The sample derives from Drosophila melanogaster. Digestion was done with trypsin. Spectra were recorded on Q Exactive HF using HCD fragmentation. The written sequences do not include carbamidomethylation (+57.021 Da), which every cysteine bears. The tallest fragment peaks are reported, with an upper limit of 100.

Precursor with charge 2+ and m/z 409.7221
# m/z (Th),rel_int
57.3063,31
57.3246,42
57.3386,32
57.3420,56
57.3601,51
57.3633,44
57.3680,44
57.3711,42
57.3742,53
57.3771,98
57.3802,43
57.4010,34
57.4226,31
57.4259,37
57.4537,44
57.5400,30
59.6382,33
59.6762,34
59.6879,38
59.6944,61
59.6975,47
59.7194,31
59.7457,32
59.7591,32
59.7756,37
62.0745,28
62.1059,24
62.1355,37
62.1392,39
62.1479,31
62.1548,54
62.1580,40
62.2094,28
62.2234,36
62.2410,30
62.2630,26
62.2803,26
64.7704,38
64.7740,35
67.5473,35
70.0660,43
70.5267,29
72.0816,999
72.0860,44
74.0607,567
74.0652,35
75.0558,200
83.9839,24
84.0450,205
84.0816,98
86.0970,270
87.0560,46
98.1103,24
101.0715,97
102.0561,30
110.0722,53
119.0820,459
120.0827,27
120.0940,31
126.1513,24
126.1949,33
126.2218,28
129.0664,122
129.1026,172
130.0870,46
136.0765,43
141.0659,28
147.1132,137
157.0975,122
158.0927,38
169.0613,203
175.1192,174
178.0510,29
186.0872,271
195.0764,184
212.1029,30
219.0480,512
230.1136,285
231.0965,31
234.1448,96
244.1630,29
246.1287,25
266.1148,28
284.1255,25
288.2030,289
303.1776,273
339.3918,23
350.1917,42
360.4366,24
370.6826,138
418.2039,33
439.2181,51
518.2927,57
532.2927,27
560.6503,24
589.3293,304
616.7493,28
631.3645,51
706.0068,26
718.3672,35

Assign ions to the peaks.
a_1 74.0607
y_5 589.3293
y_2 288.2030
b_2 230.1136
immonium L/I 86.0970
immonium E-H2O 84.0450
y_1 175.1192
immonium Q 101.0715
y_4 518.2927
y_6-H2O++ 350.1917
y_1-NH3 158.0927
immonium E 102.0561
b_2-H2O 212.1029
b_3-NH3 284.1255

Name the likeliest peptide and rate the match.
TQATELR
How sure: very likely
Competing matches: none

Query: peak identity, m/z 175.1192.
That's y_1 at m/z 175.1192, in other words the last residue (R), charge 1+.